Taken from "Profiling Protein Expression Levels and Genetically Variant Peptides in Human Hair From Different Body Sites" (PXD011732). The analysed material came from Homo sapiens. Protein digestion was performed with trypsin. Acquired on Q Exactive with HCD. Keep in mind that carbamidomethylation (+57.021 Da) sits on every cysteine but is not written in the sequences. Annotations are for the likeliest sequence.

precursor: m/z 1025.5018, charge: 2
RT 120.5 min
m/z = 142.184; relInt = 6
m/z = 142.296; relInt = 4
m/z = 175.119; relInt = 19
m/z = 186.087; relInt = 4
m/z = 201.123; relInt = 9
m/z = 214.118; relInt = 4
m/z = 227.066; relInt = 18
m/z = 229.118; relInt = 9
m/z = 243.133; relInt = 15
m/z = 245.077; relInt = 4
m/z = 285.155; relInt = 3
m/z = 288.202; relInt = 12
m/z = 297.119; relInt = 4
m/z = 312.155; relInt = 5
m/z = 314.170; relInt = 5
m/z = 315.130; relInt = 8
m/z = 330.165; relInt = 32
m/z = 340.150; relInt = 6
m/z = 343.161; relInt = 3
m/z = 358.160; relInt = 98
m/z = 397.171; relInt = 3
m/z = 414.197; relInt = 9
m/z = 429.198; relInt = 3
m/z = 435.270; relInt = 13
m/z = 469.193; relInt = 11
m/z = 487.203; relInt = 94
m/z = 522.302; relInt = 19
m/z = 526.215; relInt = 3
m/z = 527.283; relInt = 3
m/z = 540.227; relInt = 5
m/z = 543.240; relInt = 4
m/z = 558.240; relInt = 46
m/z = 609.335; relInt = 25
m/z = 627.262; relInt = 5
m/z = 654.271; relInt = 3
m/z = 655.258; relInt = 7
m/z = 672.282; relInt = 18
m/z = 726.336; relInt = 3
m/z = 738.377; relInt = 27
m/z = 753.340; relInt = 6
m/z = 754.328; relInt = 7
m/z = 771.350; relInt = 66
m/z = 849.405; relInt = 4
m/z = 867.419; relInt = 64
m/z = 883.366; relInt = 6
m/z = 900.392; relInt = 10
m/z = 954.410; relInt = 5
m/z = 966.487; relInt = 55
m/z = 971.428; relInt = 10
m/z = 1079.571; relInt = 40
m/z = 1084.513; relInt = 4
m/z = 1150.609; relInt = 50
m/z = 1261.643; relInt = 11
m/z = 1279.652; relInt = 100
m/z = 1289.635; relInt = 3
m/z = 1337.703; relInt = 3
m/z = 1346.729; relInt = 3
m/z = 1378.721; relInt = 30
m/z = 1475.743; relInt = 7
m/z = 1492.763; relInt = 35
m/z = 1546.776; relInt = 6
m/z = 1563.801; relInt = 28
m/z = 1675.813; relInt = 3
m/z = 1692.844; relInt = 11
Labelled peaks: 175.119 (y1 +R); 288.202 (y2 +L); 435.270 (y3 +F); 522.302 (y4 +S); 609.335 (y5 +S); 738.377 (y6 +E); 867.419 (y7 +E); 966.487 (y8 +V); 1079.571 (y9 +L); 1150.609 (y10 +A); 1279.652 (y11 +E); 1378.721 (y12 +V); 1492.763 (y13 +N); 1563.801 (y14 +A); 1692.844 (y15 +E); 245.077 (b2 +[Acetyl]-SD); 358.160 (b3 +L); 487.203 (b4 +E); 558.240 (b5 +A); 672.282 (b6 +N); 771.350 (b7 +V); 900.392 (b8 +E); 971.428 (b9 +A); 1084.513 (b10 +L); 849.405 (y7-H2O); 1261.643 (y11-H2O); 1475.743 (y13-NH3); 1546.776 (y14-NH3); 1675.813 (y15-NH3); 227.066 (b2-H2O); 340.150 (b3-H2O); 469.193 (b4-H2O); 540.227 (b5-H2O); 654.271 (b6-H2O); 655.258 (b6-NH3); 753.340 (b7-H2O); 754.328 (b7-NH3); 883.366 (b8-NH3); 954.410 (b9-NH3); 330.165 (a3); 186.087 (internal AN); 201.123 (internal DL-CO); 214.118 (internal NV); 229.118 (internal DL); 243.133 (internal LE); 285.155 (internal ANV); 297.119 (internal EAN-H2O); 314.170 (internal LEA); 315.130 (internal EAN); 343.161 (internal NVE); 414.197 (internal EANV); 429.198 (internal DLEA)
Putative IDs: {"[Acetyl]-SDLEANVEALVEESSFLR": "75%"}